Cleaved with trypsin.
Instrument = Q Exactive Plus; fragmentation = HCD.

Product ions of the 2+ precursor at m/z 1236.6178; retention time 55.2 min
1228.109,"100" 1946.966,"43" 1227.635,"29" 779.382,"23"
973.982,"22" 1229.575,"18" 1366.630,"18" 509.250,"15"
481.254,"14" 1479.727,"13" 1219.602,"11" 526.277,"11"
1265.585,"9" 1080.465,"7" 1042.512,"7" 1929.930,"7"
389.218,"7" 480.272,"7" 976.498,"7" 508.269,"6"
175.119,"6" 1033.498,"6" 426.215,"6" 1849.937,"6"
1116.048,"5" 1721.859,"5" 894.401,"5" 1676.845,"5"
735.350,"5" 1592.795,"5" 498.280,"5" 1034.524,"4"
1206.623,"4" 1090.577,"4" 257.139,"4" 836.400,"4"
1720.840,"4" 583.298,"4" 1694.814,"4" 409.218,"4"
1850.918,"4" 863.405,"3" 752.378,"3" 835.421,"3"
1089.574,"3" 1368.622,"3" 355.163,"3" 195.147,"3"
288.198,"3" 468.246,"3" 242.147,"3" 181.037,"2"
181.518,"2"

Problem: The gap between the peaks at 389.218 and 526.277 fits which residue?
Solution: The match is histidine (H): gap 137.059, residue mass 137.059.

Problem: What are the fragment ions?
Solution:
| m/z | ion |
|---|---|
| 175.119 | y1 |
| 242.147 | b2 |
| 355.163 | int. PEQ |
| 389.218 | b3 |
| 409.218 | y3 |
| 468.246 | int. PEQL |
| 498.280 | a4 |
| 508.269 | b4-H2O |
| 509.250 | b4-NH3 |
| 526.277 | b4 |
| 735.350 | b6-NH3 |
| 752.378 | b6 |
| 779.382 | y7 |
| 863.405 | b7-NH3 |
| 894.401 | y8 |
| 973.982 | y17^2+ |
| 976.498 | b8-NH3 |
| 1033.498 | y18-H2O^2+ |
| 1042.512 | y18^2+ |
| 1080.465 | y9 |
| 1089.574 | b9-NH3 |
| 1090.577 | b9-NH3 isotope |
| 1116.048 | y19^2+ |
| 1228.109 | precursor-NH3^2+ |
| 1265.585 | y11 |
| 1366.630 | y12 |
| 1479.727 | y13 |
| 1592.795 | y14 |
| 1676.845 | b14-NH3 |
| 1720.840 | y15 |
| 1849.937 | y16 |
| 1929.930 | y17-NH3 |
| 1946.966 | y17 |

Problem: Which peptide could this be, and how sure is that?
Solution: QLFHPEQLITGKE(cam)DAANNYAR
Match probability: 85%

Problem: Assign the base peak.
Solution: m/z 1228.109, ion precursor-NH3^2+, the whole peptide after loss of ammonia.

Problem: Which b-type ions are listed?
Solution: b2, b3, b4 and b6.